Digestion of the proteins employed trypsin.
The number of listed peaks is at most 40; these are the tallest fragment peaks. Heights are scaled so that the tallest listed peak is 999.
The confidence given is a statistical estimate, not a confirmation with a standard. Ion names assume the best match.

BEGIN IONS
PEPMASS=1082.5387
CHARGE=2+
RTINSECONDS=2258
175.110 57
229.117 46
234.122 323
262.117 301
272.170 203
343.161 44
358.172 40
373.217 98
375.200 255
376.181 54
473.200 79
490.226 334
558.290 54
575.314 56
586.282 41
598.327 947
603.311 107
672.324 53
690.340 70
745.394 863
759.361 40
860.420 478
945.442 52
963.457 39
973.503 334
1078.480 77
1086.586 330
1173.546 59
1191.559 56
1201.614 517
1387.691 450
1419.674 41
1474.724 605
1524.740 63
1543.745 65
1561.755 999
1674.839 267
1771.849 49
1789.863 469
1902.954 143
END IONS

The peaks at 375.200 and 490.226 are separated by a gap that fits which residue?
The spacing comes out at 115.026. That corresponds to aspartate (D), residue mass 115.027.

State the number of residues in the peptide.
Length: 18 residues.

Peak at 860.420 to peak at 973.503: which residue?
The two peaks differ by 113.083; this matches leucine or isoleucine (L/I), residue mass 113.084.

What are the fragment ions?
229.117 is int(LD), 234.122 is a2, 262.117 is b2, 272.170 is y2, 358.172 is b3-NH3, 373.217 is y3, 375.200 is b3, 376.181 is int(FLD), 473.200 is b4-NH3, 490.226 is b4, 575.314 is a5, 586.282 is b5-NH3, 598.327 is y5, 603.311 is b5, 672.324 is b6-H2O, 690.340 is b6, 745.394 is y6, 759.361 is b7-H2O, 860.420 is y7, 945.442 is b8-H2O, 963.457 is b8, 973.503 is y8, 1078.480 is b9, 1086.586 is y9, 1173.546 is b10-H2O, 1191.559 is b10, 1201.614 is y10, 1387.691 is y11, 1419.674 is b12, 1474.724 is y12, 1543.745 is y13-H2O, 1561.755 is y13, 1674.839 is y14, 1771.849 is y15-H2O, 1789.863 is y15, 1902.954 is y16

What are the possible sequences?
1. NFLDLSSWDLLDFPQTPR [very strong]

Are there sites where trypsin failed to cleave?
No, none.

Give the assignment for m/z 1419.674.
Ion: b12. m/z: 1419.674. Corresponds to the first 12 residues (NFLDLSSWDLLD), charge 1+.

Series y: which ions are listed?
y2, y3, y5, y6, y7, y8, y9, y10, y11, y12, y13, y14, y15 and y16.

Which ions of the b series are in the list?
b2, b3, b4, b5, b6, b8, b9, b10 and b12.